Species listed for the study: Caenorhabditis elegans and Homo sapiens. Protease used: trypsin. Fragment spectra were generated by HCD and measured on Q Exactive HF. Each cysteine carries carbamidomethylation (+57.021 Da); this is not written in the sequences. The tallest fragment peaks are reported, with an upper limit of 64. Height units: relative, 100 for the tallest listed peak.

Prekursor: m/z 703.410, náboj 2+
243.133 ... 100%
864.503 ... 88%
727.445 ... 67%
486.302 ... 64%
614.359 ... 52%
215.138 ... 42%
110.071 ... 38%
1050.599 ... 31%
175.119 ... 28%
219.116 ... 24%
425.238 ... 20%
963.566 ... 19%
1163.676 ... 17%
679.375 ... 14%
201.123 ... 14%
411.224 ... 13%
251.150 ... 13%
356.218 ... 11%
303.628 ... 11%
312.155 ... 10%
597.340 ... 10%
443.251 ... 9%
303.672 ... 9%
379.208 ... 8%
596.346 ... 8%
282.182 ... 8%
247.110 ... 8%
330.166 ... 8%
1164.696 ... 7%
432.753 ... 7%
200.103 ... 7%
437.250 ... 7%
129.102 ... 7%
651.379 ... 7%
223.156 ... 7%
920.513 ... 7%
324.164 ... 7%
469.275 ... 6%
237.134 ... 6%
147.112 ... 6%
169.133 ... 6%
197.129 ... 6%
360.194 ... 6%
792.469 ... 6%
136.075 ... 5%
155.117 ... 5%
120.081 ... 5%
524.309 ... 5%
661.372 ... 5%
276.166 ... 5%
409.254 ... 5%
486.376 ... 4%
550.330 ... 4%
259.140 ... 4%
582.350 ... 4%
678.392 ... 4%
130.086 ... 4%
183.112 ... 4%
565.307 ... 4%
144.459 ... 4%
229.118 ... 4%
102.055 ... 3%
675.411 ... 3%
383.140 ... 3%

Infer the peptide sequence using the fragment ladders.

The precursor, m/z 703.410 with charge state 2+, has neutral mass 1404.805 Da.

The y series goes from the C-terminus, and its starting value is water plus a proton (19.018):
y1 175.119: +156.101 = R
y2 276.166: +101.047 = T
y4 486.302: +210.136 = a gap, perhaps L/I + P
y5 614.359: +128.057 = Q
y6 727.445: +113.086 = L/I
y7 864.503: +137.058 = H
y8 963.566: +99.063 = V
y9 1050.599: +87.033 = S
y10 1163.676: +113.077 = L/I
From the final y ion to the whole peptide (MH+): 242.14 = a gap, perhaps E + L/I, or K + N

From the N-terminus, the b series, with one proton (1.007) as its origin:
b2 243.133: +242.126 = a gap, perhaps E + L/I, or K + N
b3 356.218: +113.085 = L/I
b4 443.251: +87.033 = S
b6 679.375: +236.124 = a gap, perhaps H + V
b7 792.469: +113.094 = L/I
b8 920.513: +128.044 = Q

Combined: [242.126 Da]LSVHLQ[210.136 Da]TR. These steps give only the mass of each gap. L is written for L/I.

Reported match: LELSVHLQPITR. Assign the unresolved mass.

The gap of 242.126 is LE, calculated 242.127.
The gap of 210.136 is PI, calculated 210.137.
Its calculated mass is 1404.809 Da, and the precursor gives 1404.805.

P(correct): 99%
What each peak is: 175.119 is y1 | 276.166 is y2 | 486.302 is y4 | 614.359 is y5 | 727.445 is y6 | 864.503 is y7 | 432.753 is y7 2+ | 963.566 is y8 | 1050.599 is y9 | 1163.676 is y10 | 582.350 is y10 2+ | 243.133 is b2 | 356.218 is b3 | 443.251 is b4 | 679.375 is b6 | 792.469 is b7 | 920.513 is b8 | 259.140 is y2-NH3 | 469.275 is y4-NH3 | 596.346 is y5-H2O | 597.340 is y5-NH3 | 425.238 is b4-H2O | 524.309 is b5-H2O | 661.372 is b6-H2O | 215.138 is a2 | 651.379 is a6 | 183.112 is int. LS-H2O | 201.123 is int. LS | 223.156 is int. HL-CO | 237.134 is int. VH | 251.150 is int. HL | 312.155 is int. ELS-H2O | 324.164 is int. SVH | 330.166 is int. ELS | 379.208 is int. HLQ | 437.250 is int. LSVH | 102.055 is imm E | 110.071 is imm H